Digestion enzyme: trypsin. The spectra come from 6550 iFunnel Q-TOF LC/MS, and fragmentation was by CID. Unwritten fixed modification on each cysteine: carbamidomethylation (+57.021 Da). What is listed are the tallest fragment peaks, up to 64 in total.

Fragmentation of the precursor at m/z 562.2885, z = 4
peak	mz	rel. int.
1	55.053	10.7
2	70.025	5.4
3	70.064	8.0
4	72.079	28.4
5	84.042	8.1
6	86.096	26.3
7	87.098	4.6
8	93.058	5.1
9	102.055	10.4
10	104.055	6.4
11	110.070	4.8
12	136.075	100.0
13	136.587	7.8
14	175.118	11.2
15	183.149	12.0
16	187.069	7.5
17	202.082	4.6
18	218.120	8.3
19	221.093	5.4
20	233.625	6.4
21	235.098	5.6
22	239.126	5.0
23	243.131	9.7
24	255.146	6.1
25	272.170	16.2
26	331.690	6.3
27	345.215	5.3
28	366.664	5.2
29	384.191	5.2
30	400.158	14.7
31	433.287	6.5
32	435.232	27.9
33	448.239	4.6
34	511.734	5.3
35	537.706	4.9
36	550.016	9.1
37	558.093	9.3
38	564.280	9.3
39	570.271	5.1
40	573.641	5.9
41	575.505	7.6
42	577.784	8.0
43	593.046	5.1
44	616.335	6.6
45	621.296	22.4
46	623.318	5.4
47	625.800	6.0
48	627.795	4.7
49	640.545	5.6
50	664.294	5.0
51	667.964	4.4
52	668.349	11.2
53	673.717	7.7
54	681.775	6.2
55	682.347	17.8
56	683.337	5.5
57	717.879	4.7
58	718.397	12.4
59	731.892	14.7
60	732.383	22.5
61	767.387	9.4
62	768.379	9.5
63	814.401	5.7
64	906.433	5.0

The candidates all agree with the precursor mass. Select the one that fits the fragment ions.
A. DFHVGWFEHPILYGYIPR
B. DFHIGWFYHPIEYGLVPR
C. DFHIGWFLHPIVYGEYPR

Choose C, DFHIGWFLHPIVYGEYPR.

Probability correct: 0.99
Interpreted peaks:
imm. P: 70.06
imm. V: 72.08
imm. L/I: 86.10
imm. E: 102.06
imm. H: 110.07
imm. Y: 136.08
y2 2+: 136.59
y1: 175.12
GE internal: 187.07
y3 2+: 218.12
YG internal: 221.09
y2-NH3: 255.15
y2: 272.17
b3: 400.16
y3: 435.23
y4: 564.28
b5: 570.27
y5: 621.30
b10 2+: 625.80
b11 2+: 682.35
b12 2+: 731.89
b15 2+: 906.43